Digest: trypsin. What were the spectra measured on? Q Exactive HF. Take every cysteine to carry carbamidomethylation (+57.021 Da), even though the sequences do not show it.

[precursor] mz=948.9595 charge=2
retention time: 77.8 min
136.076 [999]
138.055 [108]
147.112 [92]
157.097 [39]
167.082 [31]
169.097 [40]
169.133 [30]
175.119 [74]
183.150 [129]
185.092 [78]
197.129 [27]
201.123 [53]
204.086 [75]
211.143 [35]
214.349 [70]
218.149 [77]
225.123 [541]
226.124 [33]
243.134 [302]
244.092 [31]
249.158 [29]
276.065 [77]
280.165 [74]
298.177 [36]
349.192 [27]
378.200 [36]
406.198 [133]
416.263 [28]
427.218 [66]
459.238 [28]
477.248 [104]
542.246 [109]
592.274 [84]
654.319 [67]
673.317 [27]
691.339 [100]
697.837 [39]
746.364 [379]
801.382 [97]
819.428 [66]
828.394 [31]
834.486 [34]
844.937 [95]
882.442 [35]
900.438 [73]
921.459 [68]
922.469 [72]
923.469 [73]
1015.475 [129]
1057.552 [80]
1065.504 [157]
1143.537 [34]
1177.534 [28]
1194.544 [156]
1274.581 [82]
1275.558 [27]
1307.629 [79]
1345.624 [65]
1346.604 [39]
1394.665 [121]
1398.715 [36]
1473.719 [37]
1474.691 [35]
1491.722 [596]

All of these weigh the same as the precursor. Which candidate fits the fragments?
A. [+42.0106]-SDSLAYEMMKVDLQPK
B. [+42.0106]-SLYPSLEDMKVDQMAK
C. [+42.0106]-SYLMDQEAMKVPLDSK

The peptide is [+42.0106]-SLYPSLEDMKVDQMAK (B). A count of matched b and y ions gives 2 for A, 17 for B and 4 for C.

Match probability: 99%
Peaks accounted for:
y_1: 147.11
y_2: 218.15
y_3: 349.19
y_4: 477.25
y_5: 592.27
y_6: 691.34
y_7: 819.43
y_9: 1065.50
y_10: 1194.54
y_11: 1307.63
y_11++: 654.32
y_12: 1394.67
y_12++: 697.84
y_13: 1491.72
y_13++: 746.36
b_2: 243.13
b_3: 406.20
y_2-NH3: 201.12
y_4-H2O: 459.24
y_10-NH3: 1177.53
y_13-H2O: 1473.72
y_13-NH3: 1474.69
b_2-H2O: 225.12
a_3: 378.20
internal PS-CO: 157.10
internal PS-H2O: 167.08
internal PS: 185.09
internal DQ: 244.09
internal PSL-H2O: 280.17
internal PSL: 298.18
internal PSLE: 427.22
internal PSLED: 542.25
Imm-Y: 136.08